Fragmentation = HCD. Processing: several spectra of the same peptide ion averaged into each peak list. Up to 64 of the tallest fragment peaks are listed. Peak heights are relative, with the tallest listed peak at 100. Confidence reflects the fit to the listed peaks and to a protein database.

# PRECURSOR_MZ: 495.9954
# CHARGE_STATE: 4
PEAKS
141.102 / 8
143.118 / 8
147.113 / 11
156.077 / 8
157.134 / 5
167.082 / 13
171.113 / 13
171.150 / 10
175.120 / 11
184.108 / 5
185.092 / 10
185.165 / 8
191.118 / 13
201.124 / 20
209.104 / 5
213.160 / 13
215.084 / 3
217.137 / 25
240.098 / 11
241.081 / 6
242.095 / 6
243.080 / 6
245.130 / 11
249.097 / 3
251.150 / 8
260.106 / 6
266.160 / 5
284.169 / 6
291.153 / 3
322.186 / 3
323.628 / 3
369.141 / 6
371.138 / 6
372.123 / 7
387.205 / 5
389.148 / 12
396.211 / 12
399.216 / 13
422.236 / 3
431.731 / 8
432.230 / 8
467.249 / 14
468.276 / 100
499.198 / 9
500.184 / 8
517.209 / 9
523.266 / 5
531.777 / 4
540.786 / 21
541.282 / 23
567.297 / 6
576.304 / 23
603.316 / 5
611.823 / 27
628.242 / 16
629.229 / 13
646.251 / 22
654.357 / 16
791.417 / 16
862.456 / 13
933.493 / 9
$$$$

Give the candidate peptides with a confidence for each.
QMEQELAAFAAHLEQHK (prob. 99%)

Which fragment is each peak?
611.823 → y11++
541.282 → y9++ M+1
576.304 → y10++
646.251 → b5
540.786 → y9++
628.242 → b5-H2O
791.417 → y6
654.357 → y5
467.249 → y8++
862.456 → y7
629.229 → b5-NH3
389.148 → b3
396.211 → y6++
147.113 → y1
933.493 → y8
517.209 → b4
499.198 → b4-H2O
432.230 → y7++ M+1
431.731 → y7++
500.184 → b4-NH3
251.150 → internal HL
372.123 → b3-NH3
371.138 → b3-H2O
284.169 → y2
242.095 → b2-H2O
260.106 → b2
243.080 → b2-NH3
567.297 → y10-H2O++
523.266 → y4-H2O
209.104 → internal AH
387.205 → y6-H2O++
266.160 → y2-H2O
531.777 → y9-H2O++
322.186 → internal AHL

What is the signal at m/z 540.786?
Identity of m/z 540.786: y9++ - the last 9 residues (FAAHLEQHK), charge 2+.

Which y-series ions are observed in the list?
y1, y2, y5, y6, y7, y8, y9, y10 and y11.

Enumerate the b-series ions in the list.
b2, b3, b4 and b5.